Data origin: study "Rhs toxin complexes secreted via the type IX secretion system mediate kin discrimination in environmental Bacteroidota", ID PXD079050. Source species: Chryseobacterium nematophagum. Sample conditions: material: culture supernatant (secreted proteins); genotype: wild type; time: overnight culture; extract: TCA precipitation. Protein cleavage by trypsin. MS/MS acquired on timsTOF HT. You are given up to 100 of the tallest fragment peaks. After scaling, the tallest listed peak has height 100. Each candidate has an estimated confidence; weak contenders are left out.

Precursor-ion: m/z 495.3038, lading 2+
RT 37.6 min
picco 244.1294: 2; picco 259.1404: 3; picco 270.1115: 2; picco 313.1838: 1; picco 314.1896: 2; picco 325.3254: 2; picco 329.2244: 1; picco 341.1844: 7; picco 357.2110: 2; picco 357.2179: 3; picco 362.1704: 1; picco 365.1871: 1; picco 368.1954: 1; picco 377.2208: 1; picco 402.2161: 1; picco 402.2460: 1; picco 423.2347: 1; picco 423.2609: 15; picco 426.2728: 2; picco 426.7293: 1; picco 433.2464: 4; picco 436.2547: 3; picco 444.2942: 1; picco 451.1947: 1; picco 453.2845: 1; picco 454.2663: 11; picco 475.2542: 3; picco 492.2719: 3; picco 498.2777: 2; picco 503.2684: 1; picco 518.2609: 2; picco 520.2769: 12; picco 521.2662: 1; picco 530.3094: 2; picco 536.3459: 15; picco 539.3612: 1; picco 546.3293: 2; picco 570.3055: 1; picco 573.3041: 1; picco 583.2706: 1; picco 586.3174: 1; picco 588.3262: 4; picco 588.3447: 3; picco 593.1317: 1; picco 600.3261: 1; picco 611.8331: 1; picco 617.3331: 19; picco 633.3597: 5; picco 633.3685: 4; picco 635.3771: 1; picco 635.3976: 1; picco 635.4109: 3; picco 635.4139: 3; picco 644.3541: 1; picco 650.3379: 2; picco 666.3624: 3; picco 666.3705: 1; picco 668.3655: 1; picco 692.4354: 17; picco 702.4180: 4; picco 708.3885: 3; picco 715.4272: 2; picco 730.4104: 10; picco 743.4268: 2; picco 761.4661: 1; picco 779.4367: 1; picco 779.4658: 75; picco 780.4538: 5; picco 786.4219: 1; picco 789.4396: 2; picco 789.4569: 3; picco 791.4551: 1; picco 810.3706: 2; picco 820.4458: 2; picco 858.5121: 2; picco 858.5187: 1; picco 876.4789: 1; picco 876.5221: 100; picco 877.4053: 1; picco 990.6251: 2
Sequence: LPSGVIYIK
Estimated probability: 0.99
Could also be: none
Theoretical neutral mass: 988.5957 Da
Error: -2.7 ppm
Matched intensity: 70%
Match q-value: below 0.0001
Precursor neutral mass: 988.593 Da
Order not fixed by the main ion series: I8-K9
Ion assignments: internal SGV 244.1294, internal PSGV 341.1844, internal SGVI 357.2110, y3 423.2609, a5 426.2728, internal GVIY 433.2464, b5-H2O 436.2547, b5 454.2663, y4 536.3459, internal PSGVIY 617.3331, y5 635.4139, y6 692.4354, a7 702.4180, b7 730.4104, y7 779.4658, y8-H2O 858.5121, y8 876.5221